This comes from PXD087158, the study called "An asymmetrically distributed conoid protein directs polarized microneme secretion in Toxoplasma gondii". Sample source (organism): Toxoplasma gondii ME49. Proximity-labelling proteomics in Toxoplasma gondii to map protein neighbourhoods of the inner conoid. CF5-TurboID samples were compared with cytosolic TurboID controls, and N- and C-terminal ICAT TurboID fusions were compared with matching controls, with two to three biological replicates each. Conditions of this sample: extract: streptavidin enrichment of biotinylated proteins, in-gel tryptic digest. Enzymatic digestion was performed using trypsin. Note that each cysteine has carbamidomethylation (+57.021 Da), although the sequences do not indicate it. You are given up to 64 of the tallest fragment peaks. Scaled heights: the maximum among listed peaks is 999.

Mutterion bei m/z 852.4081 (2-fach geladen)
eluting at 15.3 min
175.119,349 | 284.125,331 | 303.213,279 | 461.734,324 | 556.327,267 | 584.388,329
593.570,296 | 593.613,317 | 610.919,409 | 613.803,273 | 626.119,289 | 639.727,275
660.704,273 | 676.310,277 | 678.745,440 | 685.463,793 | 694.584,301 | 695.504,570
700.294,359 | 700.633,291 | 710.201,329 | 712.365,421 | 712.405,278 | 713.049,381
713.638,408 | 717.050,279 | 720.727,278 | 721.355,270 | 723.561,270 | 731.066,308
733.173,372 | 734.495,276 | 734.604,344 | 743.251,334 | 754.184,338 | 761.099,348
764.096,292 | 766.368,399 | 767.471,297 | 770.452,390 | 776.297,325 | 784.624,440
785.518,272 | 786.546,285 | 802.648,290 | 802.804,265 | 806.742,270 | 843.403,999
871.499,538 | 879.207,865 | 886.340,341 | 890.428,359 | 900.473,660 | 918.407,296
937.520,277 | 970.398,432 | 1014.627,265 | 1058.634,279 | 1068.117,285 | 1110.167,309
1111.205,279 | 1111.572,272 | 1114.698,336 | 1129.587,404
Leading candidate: ATEEGSEETGEAPLKR
Confidence: strong, 90%
Modifications: none | Elemental formula: C69H114N20O30 | Theoretical neutral mass: 1702.8010 Da | Mass error: +0.4 ppm | Explained intensity: 19% | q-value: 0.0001 | From protein: WD domain, G-beta repeat-containing protein (TGME49_243540, S8F6Y9) | Residues whose order the peaks leave open: A1-T2, E3-S6, G10-E11, A12-L14
Marked peaks: y1 (175.119), b3-H2O (284.125), y2 (303.213), y5 (584.388), y14++ (766.368), y7 (770.452), precursor-H2O++ (843.403), y8 (871.499), y10-H2O (1111.572), y10 (1129.587)